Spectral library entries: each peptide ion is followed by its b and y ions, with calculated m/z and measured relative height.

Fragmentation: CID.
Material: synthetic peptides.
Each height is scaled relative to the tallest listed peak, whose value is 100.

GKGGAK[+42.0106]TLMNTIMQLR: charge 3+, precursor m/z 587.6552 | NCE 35
175.119=3 y1,
186.124=4 b2,
243.145=5 b3,
271.158=1 b6++,
274.155=3 y4++,
288.203=9 y2,
300.167=2 b4,
321.682=1 b7++,
330.697=4 y5++,
371.204=5 b5,
378.224=10 b8++,
381.221=4 y6++,
416.262=17 y3,
438.242=8 y7++,
443.744=23 b9++,
500.766=19 b10++,
503.762=8 y8++,
541.309=15 b6,
547.302=100 y4,
551.290=31 b11++,
560.304=14 y9++,
607.832=30 b12++,
610.828=4 y10++,
642.357=9 b7,
660.386=30 y5,
673.352=9 b13++,
695.881=3 y11++,
731.399=4 y12++,
737.381=4 b14++,
755.441=16 b8,
759.910=8 y13++,
761.434=14 y6,
788.421=5 y14++,
793.923=11 b15++,
852.468=3 y15++,
875.477=16 y7,
886.482=12 b9,
1000.524=8 b10,
1006.517=4 y8,
1101.572=2 b11

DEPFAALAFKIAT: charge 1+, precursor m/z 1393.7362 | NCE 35
579.350=3 y5,
631.272=3 b6,
650.387=2 y6,
744.356=8 b7,
763.471=2 y7,
815.393=22 b8,
962.462=38 b9,
1090.557=7 b10,
1149.667=10 y11,
1203.641=100 b11,
1274.678=64 b12,
1278.709=10 y12

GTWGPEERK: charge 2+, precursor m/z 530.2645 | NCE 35
159.076=14 b2,
303.214=15 y2,
329.680=7 y5++,
345.156=2 b3,
358.190=15 y6++,
402.177=5 b4,
432.257=15 y3,
451.230=100 y7++,
457.212=3 b8++,
499.230=10 b5,
501.754=17 y8++,
561.299=2 y4,
628.273=4 b6,
658.352=58 y5,
715.373=73 y6,
757.315=5 b7,
901.453=10 y7,
913.416=7 b8

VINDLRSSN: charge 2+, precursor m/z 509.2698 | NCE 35
213.160=21 b2,
220.093=1 y2,
307.125=3 y3,
327.203=5 b3,
403.194=7 y7++,
442.230=12 b4,
443.243=5 b8++,
459.736=10 y8++,
463.226=13 y4,
555.314=5 b5,
576.310=11 y5,
691.337=15 y6,
711.415=8 b6,
798.447=3 b7,
805.380=100 y7,
885.479=14 b8,
918.464=2 y8

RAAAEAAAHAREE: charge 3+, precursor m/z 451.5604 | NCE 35
277.103=2 y2,
285.653=10 b6++,
321.154=85 y5++,
356.672=39 y6++,
370.220=6 b4,
392.191=15 y7++,
425.220=24 b9++,
427.709=52 y8++,
433.204=17 y3,
460.738=3 b10++,
492.231=1 y9++,
499.262=49 b5,
504.241=74 y4,
538.789=6 b11++,
563.268=4 y11++,
570.299=41 b6,
598.786=7 y12++,
603.310=9 b12++,
641.337=100 b7,
712.374=83 b8,
783.374=5 y7,
854.411=2 y8

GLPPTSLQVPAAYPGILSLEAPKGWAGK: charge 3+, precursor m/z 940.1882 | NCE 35
893.509=33 b9,
963.528=100 y19++,
1013.062=33 y20++,
1077.091=25 y21++,
1133.633=17 y22++,
1276.200=33 y25++